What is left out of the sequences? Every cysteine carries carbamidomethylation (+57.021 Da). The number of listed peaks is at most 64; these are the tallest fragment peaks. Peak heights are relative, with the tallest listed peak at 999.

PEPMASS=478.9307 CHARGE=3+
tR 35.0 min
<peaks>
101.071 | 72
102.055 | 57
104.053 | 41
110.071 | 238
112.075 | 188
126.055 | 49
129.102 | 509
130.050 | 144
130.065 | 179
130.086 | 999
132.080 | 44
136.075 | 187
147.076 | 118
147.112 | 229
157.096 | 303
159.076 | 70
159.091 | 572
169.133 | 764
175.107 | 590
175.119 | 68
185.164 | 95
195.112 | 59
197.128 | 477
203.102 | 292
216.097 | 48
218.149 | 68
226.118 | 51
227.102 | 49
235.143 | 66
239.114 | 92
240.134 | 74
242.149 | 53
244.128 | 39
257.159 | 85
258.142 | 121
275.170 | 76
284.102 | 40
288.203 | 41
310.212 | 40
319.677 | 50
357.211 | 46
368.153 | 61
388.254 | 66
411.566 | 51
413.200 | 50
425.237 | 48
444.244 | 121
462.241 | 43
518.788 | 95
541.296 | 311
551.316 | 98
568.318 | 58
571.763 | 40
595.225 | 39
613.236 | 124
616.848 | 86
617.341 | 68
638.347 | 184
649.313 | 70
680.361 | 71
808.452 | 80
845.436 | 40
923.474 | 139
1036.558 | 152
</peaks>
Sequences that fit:
1. TTPVIDKEYLQK, probability 99%
Modifications: none
Formula: C65H107N15O21
Calculated monoisotopic mass: 1433.7766 Da
Precursor error: -4.4 ppm
Intensity explained: 45%
Protein match: Riboflavin synthase (ribE, A0A0K2GFF9)
Protein positions: 202-213
Observed mass: 1433.770 Da
What each peak is:
ion	m/z
immonium Q	101.071
immonium E	102.055
y1-H2O+	129.102
y1-NH3+	130.086
immonium Y	136.075
y1+	147.112
a2+	175.107
b2+	203.102
y2-H2O+	257.159
y2-NH3+	258.142
y2+	275.170
internal PVI	310.212
internal IDK	357.211
y3+	388.254
y10+++	411.566
internal PVID	425.237
y7++	462.241
y8++	518.788
y4+	551.316
y9++	568.318
y10++	616.848
y5+	680.361
y6+	808.452
y7+	923.474
y8+	1036.558
Looks chimeric with: HTEMNWPPPEAK, 3+, precursor 479.56. Ions: y2+ 218.149, b2+ 239.114, b3+ 368.153, y4+ 444.244, y5+ 541.296, b5+ 613.236, y6+ 638.347

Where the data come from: The analysed material came from Nitrospira moscoviensis. Sample details: run type: fraction series; strain: M-1; genome: NZ_CP011801.1; material: cells; medium: NOB mineral salts medium with nitrite; setting: membrane bioreactor, steady state; extract: soluble protein fraction, high pH reversed-phase fractionated; fraction: high pH fraction 3. Digestion enzyme: trypsin. The mass spectrometer was Q Exactive.